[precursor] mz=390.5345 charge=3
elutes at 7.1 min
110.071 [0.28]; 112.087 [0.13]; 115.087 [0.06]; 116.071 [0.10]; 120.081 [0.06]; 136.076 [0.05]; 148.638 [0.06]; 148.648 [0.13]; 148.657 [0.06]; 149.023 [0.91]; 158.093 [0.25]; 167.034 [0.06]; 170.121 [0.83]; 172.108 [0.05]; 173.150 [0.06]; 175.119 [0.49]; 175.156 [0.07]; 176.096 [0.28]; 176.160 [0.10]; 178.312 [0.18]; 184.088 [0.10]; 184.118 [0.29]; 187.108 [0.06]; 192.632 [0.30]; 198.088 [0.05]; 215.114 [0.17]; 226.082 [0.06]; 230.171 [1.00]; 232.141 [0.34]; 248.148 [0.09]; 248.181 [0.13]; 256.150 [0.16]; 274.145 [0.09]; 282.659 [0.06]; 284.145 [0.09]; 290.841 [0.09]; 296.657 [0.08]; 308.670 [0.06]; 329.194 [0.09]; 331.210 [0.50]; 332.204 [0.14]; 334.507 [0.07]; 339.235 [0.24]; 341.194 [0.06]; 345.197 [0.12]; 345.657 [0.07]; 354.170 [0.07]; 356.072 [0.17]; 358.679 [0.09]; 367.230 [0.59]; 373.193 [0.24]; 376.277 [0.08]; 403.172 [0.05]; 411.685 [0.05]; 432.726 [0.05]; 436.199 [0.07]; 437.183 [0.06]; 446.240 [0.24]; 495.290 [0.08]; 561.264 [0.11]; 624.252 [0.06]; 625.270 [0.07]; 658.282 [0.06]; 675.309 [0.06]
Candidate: (tmt)-HQNDDVGR
Conf.: 99%
Calculated mass: 1168.5788 Da | Precursor mass error: +2.5 ppm | Explained intensity: 47% | Bond coverage: 7 of 7 | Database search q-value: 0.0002 | Protein's organism: Arabidopsis thaliana | Observed mass: 1168.582 Da | Residues whose order the peaks leave open: none
Marked peaks: 110.071 is immonium H, 112.087 is immonium R-NH3, 158.093 is y1-NH3+, 175.119 is y1+, 184.118 is b1++, 215.114 is y2-NH3+, 230.171 is cleaved tag, 232.141 is y2+, 248.148 is b2++, 296.657 is b3-NH3++, 331.210 is y3+, 339.235 is a1+, 354.170 is b4-NH3++, 367.230 is b1+, 411.685 is b5-NH3++, 446.240 is y4+, 495.290 is b2+, 561.264 is y5+, 658.282 is y6-NH3+, 675.309 is y6+

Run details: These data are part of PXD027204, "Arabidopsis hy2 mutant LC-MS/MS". The specimen is from Arabidopsis thaliana. Experimental condition: strain: Col-4; material: seedlings; genotype: wild type; medium: half-strength Murashige and Skoog, 1% sucrose, agar; fraction: 5. The protease here was trypsin. Acquired on Orbitrap Fusion Lumos with HCD.